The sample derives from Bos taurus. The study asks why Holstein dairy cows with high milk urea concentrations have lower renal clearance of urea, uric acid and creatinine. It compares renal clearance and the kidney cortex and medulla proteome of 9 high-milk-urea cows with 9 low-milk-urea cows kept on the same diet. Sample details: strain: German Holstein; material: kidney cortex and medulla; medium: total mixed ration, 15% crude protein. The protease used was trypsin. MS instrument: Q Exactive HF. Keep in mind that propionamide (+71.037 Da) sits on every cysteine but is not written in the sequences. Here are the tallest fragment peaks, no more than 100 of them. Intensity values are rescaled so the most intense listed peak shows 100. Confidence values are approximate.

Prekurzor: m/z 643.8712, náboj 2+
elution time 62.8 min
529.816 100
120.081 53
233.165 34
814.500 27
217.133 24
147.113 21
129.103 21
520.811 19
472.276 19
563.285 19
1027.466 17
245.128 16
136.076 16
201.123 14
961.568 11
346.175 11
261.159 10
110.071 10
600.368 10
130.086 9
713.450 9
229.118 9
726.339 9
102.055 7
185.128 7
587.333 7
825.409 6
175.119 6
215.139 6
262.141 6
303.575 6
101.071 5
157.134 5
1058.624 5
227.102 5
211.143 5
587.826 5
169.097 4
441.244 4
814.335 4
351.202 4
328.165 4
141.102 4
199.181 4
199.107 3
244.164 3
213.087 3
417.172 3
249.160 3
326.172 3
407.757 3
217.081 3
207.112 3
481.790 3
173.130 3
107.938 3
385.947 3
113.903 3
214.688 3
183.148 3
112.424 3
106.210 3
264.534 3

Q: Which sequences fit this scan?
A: LDPFTIKPLDK - secure, 99%

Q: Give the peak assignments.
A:
mz,ion
147.113,y_1
262.141,y_2
472.276,y_4
600.368,y_5
713.450,y_6
814.500,y_7
407.757,y_7++
961.568,y_8
1058.624,y_9
529.816,y_9++
587.333,y_10++
229.118,b_2
326.172,b_3
129.103,y_1-H2O
130.086,y_1-NH3
520.811,y_9-H2O++
201.123,a_2
183.148,internal PL-CO
211.143,internal PL
213.087,internal DP
215.139,internal TI
217.133,internal PF-CO
245.128,internal PF
328.165,internal PFT-H2O
346.175,internal PFT
120.081,immonium F